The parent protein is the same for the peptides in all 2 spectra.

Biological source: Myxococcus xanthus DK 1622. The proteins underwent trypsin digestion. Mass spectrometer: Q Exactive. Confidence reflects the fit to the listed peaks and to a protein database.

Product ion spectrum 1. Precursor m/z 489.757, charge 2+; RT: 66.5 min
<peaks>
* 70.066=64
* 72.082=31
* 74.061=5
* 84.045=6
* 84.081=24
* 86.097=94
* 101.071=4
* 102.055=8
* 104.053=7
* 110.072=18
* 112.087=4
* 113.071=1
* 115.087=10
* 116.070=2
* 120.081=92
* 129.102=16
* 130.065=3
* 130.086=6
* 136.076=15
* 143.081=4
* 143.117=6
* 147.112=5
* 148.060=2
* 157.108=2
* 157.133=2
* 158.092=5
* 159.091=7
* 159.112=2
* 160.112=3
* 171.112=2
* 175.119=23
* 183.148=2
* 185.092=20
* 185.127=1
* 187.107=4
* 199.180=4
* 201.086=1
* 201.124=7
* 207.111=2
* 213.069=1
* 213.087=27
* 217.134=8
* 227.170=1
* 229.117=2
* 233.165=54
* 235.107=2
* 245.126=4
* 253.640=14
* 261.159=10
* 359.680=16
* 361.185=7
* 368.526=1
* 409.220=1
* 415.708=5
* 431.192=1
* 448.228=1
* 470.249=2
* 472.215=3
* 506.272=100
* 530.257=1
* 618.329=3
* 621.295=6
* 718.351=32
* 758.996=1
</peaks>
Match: FLPDPFSR
How sure: 98%
Could also be: none close
Fragment annotation: 70.066 [imm P], 86.097 [imm L/I], 112.087 [imm R-NH3], 120.081 [imm F], 157.108 [y1-H2O], 158.092 [y1-NH3], 175.119 [y1], 185.092 [int PD-CO], 207.111 [int FS-CO], 213.087 [int PD], 233.165 [a2], 235.107 [int FS], 245.126 [y2-NH3], 253.640 [y4^2+], 261.159 [b2], 359.680 [y6^2+], 409.220 [y3], 506.272 [y4], 621.295 [y5], 718.351 [y6]

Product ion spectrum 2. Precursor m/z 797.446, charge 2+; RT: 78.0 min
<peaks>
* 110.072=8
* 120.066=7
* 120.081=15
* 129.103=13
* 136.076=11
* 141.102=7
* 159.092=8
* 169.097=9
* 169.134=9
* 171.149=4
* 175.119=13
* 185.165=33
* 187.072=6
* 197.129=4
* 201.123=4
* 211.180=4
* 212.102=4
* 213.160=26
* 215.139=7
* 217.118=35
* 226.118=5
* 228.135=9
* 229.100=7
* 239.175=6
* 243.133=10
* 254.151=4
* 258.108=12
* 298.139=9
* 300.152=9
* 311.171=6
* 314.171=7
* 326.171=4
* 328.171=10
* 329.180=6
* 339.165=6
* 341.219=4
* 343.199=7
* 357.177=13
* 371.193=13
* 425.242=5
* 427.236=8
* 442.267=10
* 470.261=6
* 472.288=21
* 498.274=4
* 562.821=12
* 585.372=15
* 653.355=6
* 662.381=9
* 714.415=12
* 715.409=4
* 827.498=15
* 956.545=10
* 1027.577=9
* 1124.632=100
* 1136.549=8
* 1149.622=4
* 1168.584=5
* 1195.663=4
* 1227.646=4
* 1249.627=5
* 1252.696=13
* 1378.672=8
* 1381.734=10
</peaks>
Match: VLEGAPAELELPLSR
How sure: 99%
Could also be: none close
Fragment annotation: 141.102 [int AP-CO], 169.097 [int AP], 175.119 [y1], 185.165 [a2], 187.072 [int EG], 201.123 [int LS], 213.160 [b2], 215.139 [int LE-CO], 226.118 [int GAP], 243.133 [int LE], 258.108 [int EGA], 298.139 [int PAE], 314.171 [int AEL], 371.193 [int LEGA], 442.267 [a5], 470.261 [b5], 472.288 [y4], 562.821 [y10^2+], 585.372 [y5], 653.355 [int PAELEL], 714.415 [y6], 827.498 [y7], 956.545 [y8], 1027.577 [y9], 1124.632 [y10], 1195.663 [y11], 1252.696 [y12], 1381.734 [y13]

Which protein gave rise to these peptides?
Non-ribosomal peptide synthase (MXAN_4601, Q1D3K4).